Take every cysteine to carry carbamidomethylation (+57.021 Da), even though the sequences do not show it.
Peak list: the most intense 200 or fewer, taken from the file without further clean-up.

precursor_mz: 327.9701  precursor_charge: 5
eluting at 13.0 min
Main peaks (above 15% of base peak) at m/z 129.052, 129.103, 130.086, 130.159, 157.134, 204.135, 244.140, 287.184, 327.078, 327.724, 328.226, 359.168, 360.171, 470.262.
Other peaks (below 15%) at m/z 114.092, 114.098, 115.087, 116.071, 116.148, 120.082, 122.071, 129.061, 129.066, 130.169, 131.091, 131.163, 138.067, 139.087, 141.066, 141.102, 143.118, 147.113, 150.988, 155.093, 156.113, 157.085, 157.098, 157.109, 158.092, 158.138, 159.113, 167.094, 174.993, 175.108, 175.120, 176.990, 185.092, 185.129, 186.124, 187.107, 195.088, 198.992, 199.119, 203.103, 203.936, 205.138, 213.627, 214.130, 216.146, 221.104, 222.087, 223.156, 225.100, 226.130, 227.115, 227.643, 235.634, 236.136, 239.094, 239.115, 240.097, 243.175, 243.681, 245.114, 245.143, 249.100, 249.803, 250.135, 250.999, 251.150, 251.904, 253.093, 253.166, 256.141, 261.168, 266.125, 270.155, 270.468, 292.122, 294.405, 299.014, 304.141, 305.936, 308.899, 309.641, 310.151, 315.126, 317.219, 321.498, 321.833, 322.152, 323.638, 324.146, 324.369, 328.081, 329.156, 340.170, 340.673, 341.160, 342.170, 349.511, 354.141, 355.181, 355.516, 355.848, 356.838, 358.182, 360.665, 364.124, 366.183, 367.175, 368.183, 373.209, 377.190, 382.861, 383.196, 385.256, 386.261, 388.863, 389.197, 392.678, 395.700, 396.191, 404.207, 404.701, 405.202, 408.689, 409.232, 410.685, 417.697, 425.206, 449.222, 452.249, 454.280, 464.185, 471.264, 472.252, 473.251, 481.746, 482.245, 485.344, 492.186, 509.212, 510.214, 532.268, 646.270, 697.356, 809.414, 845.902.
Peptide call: RSDLTTHQQDHLGK
Estimated probability: 0.99
Not ruled out: none found
Calculated mass: 1634.8125 Da
Precursor error: +1.0 ppm
Share of listed intensity explained: 37%
Backbone bonds with an ion: 9 of 13
Organism: Homo sapiens
Measured neutral mass: 1634.814 Da
Peak assignments:
147.113	y(1)
204.135	y(2)
317.219	y(3)
159.113	y(3)^2
454.280	y(4)
227.643	y(4)^2
481.746	y(8)^2
321.498	y(8)^3
532.268	y(9)^2
355.181	y(9)^3
388.863	y(10)^3
244.140	b(2)
359.168	b(3)
472.252	b(4)
129.103	y(1)-H2O
130.086	y(1)-NH3
186.124	y(2)-H2O
187.107	y(2)-NH3
404.207	y(7)-H2O^2
404.701	y(7)-NH3^2
226.130	b(2)-H2O
227.115	b(2)-NH3
341.160	b(3)-H2O
216.146	a(2)
324.369	p-H2O^5
367.175	internal THQ
509.212	internal HQQD
131.091	y(1)-NH3 iso1
205.138	y(2) iso1
245.143	b(2) iso1
321.833	y(8)^3 iso1
355.516	y(9)^3 iso1
355.848	y(9)^3 iso2
360.171	b(3) iso1
389.197	y(10)^3 iso1
405.202	y(7)-NH3^2 iso1
482.245	y(8)^2 iso1
510.214	internal HQQD iso1

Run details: The sample material stems from Homo sapiens. Proteins were proteolysed with trypsin. Fragmentation | HCD.